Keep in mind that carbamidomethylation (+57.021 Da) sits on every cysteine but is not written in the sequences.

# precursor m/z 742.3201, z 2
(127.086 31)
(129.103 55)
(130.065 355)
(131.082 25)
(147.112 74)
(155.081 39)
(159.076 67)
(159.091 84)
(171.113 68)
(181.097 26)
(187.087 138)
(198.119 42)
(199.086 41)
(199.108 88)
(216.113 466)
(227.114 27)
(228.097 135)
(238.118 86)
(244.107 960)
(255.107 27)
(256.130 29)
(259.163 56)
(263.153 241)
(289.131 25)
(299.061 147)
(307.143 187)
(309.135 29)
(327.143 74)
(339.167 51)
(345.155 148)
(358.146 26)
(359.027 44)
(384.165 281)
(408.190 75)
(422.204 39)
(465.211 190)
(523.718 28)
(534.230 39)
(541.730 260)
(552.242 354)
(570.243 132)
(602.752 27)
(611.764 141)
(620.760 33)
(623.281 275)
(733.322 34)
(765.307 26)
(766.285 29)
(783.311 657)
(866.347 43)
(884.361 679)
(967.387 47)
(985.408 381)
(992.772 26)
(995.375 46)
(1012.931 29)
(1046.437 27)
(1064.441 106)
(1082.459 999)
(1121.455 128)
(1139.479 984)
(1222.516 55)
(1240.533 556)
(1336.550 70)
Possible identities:
#1 GWTGPTTCASGTCK (confidence 99%)
Modified residues: only the fixed ones | Formula: C60H94N18O22S2 | Precursor mass error: +1.7 ppm | Explained intensity: 83% | From protein: lytic cellulose monooxygenase (C4-dehydrogenating) (SMACR_00529, A0A8S9A495) | Organism: Sordaria macrospora | Measured neutral mass: 1482.626 Da | Residues the ladder does not order: G1-W2
Assigned peaks:
(127.086 31) "internal GP-CO"
(129.103 55) "y1-H2O"
(130.065 355) "?"
(131.082 25) "internal TG-CO"
(147.112 74) "y1"
(155.081 39) "internal GP"
(159.076 67) "internal TG"
(159.091 84) "imm W"
(171.113 68) "internal PT-CO"
(181.097 26) "internal PT-H2O"
(187.087 138) "?"
(198.119 42) "?"
(199.086 41) "?"
(199.108 88) "internal PT"
(216.113 466) "a2"
(227.114 27) "?"
(228.097 135) "?"
(238.118 86) "internal TGP-H2O"
(244.107 960) "b2"
(255.107 27) "?"
(256.130 29) "internal TGP"
(259.163 56) "?"
(263.153 241) "?"
(289.131 25) "y2-H2O"
(299.061 147) "?"
(307.143 187) "y2"
(309.135 29) "?"
(327.143 74) "b3-H2O"
(339.167 51) "?"
(345.155 148) "b3"
(358.146 26) "?"
(359.027 44) "?"
(384.165 281) "b4-H2O"
(408.190 75) "y3"
(422.204 39) "?"
(465.211 190) "y4"
(523.718 28) "?"
(534.230 39) "y5-H2O"
(541.730 260) "y10 2+"
(552.242 354) "y5"
(570.243 132) "y11 2+"
(602.752 27) "?"
(611.764 141) "y12-H2O 2+"
(620.760 33) "y12 2+"
(623.281 275) "y6"
(733.322 34) "?"
(765.307 26) "y7-H2O"
(766.285 29) "y7-NH3"
(783.311 657) "y7"
(866.347 43) "y8-H2O"
(884.361 679) "y8"
(967.387 47) "y9-H2O"
(985.408 381) "y9"
(992.772 26) "?"
(995.375 46) "?"
(1012.931 29) "?"
(1046.437 27) "?"
(1064.441 106) "y10-H2O"
(1082.459 999) "y10"
(1121.455 128) "?"
(1139.479 984) "y11"
(1222.516 55) "y12-H2O"
(1240.533 556) "y12"
(1336.550 70) "?"

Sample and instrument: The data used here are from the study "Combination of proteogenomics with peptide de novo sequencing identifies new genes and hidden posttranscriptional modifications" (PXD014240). Source species: Sordaria macrospora. Experimental condition: strain: R19027 (wild type); genotype: wild type; genome: PRJNA391581; material: mycelium; time: 7 days; medium: BMM liquid medium; method: trypsin digestion, pH 8. Enzymatic digestion was performed using trypsin.